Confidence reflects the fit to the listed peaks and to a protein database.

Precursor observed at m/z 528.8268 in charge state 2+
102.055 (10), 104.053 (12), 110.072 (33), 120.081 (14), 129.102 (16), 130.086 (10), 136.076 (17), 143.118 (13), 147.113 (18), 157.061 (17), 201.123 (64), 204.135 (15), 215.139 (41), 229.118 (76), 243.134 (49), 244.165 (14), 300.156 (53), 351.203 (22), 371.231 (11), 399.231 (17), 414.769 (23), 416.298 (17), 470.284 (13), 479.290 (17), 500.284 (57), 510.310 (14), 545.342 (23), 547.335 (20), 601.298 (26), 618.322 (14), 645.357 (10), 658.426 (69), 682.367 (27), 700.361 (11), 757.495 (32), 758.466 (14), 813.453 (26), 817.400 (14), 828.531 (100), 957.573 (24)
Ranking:
* VEAVLELRK [99%]
Modifications: none; Mass error: +4.9 ppm; Matched intensity: 61%; Bonds covered: 7 of 8; Measured neutral mass: 1055.639 Da; Specificity: one end was not made by the enzyme; Order not shown by the fragments: L7-R8
Peak annotations: 147.113 is y1 | 416.298 is y3 | 545.342 is y4 | 658.426 is y5 | 757.495 is y6 | 828.531 is y7 | 414.769 is y7^2+ | 957.573 is y8 | 479.290 is y8^2+ | 229.118 is b2 | 300.156 is b3 | 129.102 is y1-H2O | 130.086 is y1-NH3 | 470.284 is y8-H2O^2+ | 201.123 is a2 | 215.139 is LE-CO internal | 243.134 is LE internal | 102.055 is immonium E

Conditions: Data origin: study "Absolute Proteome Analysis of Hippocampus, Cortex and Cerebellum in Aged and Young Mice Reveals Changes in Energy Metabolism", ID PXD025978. Sample source (organism): Mus musculus. The protease here was trypsin. For these measurements the instrument was Q Exactive HF and fragmentation was done by HCD.